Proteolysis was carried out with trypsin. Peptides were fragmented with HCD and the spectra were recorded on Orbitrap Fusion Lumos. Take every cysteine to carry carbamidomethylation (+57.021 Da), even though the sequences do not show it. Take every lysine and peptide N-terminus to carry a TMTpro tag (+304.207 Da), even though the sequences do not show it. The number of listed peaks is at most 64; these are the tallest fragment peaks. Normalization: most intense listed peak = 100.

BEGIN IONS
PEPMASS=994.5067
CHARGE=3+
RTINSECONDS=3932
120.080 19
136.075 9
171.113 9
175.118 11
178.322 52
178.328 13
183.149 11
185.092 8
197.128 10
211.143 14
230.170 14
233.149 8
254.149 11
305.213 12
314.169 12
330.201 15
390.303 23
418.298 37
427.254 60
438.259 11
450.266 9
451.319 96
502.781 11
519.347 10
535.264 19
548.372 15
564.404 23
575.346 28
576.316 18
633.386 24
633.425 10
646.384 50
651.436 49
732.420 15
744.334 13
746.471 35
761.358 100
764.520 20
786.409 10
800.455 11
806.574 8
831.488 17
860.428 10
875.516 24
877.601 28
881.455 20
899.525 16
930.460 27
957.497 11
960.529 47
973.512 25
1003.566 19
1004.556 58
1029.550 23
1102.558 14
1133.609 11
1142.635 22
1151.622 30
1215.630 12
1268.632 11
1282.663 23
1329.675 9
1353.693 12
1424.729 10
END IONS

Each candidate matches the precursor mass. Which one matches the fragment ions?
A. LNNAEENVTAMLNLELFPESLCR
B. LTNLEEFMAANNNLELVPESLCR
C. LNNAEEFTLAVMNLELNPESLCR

Candidate B, LTNLEEFMAANNNLELVPESLCR.

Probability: 0.99
Assignments:
ion	m/z
y1	175.118
y4	535.264
y6	761.358
y7	860.428
y8	973.512
y9	1102.558
y10	1215.630
y11	1329.675
b1	418.298
b2	519.347
b3	633.386
b4	746.471
b5	875.516
b6	1004.556
b7	1151.622
b8	1282.663
b9	1353.693
b10	1424.729
y6-NH3	744.334
b7-H2O	1133.609
a1	390.303
F immonium	120.080
tag ion	305.213